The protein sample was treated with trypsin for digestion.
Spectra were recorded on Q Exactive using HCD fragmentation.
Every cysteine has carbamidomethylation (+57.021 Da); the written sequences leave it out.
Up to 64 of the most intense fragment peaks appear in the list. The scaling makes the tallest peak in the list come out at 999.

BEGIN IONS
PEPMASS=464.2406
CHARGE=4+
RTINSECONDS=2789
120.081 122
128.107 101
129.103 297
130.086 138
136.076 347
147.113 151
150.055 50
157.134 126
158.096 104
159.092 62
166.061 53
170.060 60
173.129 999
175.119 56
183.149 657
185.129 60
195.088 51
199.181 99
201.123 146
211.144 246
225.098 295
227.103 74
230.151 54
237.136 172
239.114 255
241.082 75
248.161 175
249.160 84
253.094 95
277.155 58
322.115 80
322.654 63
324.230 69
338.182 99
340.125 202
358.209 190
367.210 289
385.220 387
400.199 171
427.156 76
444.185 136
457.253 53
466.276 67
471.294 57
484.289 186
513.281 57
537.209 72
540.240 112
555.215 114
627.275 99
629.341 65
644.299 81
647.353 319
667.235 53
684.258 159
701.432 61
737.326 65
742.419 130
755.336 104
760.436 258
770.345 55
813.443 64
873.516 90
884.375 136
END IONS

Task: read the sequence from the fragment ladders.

For precursor m/z 464.2406 and charge 4+: neutral mass 1852.933 Da.

y-ion ladder, read starting at the C-terminus, from H2O plus a proton (19.018):
y1 147.113: +128.095 = K
y2 248.161: +101.048 = T
y3 385.220: +137.059 = H
y4 484.289: +99.069 = V
y5 647.353: +163.064 = Y
y6 760.436: +113.083 = L/I
y7 873.516: +113.080 = L/I
The last y ion falls 980.42 short of MH+, which corresponds to an unread stretch

Reading from the N-terminal end, the b series starts at a proton (1.007):
b2 201.123: +200.116 = possibly L/I + S, or T + V
b? 540.240: +339.117 = an unread stretch
b? 627.275: +87.035 = S
b? 755.336: +128.061 = Q
b? 884.375: +129.039 = E

Given the precursor mass, the b ion at 884.375 and the y ion at 873.516 break bonds that are 97.06 apart: P

The steps fix [200.116 Da][339.117 Da]SQEPLLYVHTK, where a mass stands for residues that they leave open. Mass does not tell L from I, so L stands for either.

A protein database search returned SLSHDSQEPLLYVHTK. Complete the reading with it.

SL accounts for the 200.116 gap (calc. 200.116).
SHD accounts for the 339.117 gap (calc. 339.118).
Calculated mass 1852.932 Da; observed 1852.933 Da.

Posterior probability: 99%
Peak labels: 129.103 y1-H2O+, 130.086 y1-NH3+, 136.076 imm. Y, 147.113 y1+, 173.129 a2+, 183.149 internal PL-CO, 201.123 b2+, 211.144 internal PL, 225.098 internal SH, 227.103 internal EP, 230.151 y2-H2O+, 237.136 internal VH, 239.114 internal HT, 248.161 y2+, 249.160 internal LY-CO, 253.094 internal HD, 277.155 internal LY, 322.115 internal SHD-H2O, 324.230 internal PLL, 338.182 internal LSH, 340.125 internal SHD, 367.210 y9+++, 385.220 y3+, 400.199 internal YVH, 427.156 internal SHDS, 466.276 y4-H2O+, 484.289 y4+, 513.281 internal LYVH, 540.240 b5+, 627.275 b6+, 629.341 y5-H2O+, 647.353 y5+, 737.326 b7-H2O+, 742.419 y6-H2O+, 755.336 b7+, 760.436 y6+, 873.516 y7+, 884.375 b8+